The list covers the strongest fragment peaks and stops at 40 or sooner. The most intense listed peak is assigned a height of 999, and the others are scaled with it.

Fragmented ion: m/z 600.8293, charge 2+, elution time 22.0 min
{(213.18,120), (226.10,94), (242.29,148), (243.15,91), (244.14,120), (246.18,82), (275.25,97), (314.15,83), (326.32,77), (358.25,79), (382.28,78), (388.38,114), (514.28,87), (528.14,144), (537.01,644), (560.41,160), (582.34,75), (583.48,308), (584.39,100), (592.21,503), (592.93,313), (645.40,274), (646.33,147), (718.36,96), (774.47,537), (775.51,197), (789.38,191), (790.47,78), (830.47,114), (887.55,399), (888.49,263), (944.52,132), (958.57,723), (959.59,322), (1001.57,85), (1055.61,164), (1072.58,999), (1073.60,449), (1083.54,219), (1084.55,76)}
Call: KNAIEMRPNK
ID confidence: near certain, 99%
Mods: none
Calculated mass: 1199.6445 Da
Matched intensity: 68%
Fragment assignments:
{(213.18,120) none, (226.10,94) b2-NH3, (242.29,148) none, (243.15,91) none, (244.14,120) y2-NH3, (246.18,82) none, (275.25,97) none, (314.15,83) b3, (326.32,77) none, (358.25,79) y3, (382.28,78) none, (388.38,114) none, (514.28,87) y4, (528.14,144) none, (537.01,644) y9(2+), (560.41,160) none, (582.34,75) none, (583.48,308) none, (584.39,100) none, (592.21,503) parent-H2O(2+), (592.93,313) none, (645.40,274) y5, (646.33,147) y5 iso1, (718.36,96) none, (774.47,537) y6, (775.51,197) y6 iso1, (789.38,191) none, (790.47,78) none, (830.47,114) none, (887.55,399) y7, (888.49,263) y7 iso1, (944.52,132) none, (958.57,723) y8, (959.59,322) y8 iso1, (1001.57,85) none, (1055.61,164) y9-NH3, (1072.58,999) y9, (1073.60,449) y9 iso1, (1083.54,219) none, (1084.55,76) none}

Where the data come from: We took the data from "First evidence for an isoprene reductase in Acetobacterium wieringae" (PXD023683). Recorded for this sample: organism: enrichment culture (Acetobacterium wieringae and Comamonas sp.); material: cells; medium: H2/bicarbonate minimal medium; treatment: no isoprene; time: 10 days. Digest: trypsin. The fragmentation method was HCD, and the measurements were made on Orbitrap Fusion Lumos. Fragment m/z values are accurate only to about 0.5.